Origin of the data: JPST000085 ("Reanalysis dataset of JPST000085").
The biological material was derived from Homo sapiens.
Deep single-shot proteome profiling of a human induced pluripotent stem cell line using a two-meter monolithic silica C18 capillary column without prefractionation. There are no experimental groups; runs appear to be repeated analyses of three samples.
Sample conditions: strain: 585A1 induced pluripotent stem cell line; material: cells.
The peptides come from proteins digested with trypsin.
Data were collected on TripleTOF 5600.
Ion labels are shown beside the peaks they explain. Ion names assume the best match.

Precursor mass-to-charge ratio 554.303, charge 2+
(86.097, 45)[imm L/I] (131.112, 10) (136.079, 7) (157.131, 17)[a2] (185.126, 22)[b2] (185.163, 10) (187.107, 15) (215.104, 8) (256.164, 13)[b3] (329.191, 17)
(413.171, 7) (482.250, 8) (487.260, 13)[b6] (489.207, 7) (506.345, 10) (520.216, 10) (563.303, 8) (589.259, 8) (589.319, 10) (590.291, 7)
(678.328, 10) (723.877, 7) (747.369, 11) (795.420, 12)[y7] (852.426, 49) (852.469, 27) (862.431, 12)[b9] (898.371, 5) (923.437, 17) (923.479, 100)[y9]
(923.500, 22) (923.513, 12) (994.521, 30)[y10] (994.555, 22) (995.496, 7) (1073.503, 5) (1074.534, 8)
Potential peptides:
  IAAGSSDFLVK - 0.99
Modifications: none; Theoretical neutral mass: 1106.5972 Da; Matched intensity: 43%; Stretches of unproven order: D7-L9, V10-K11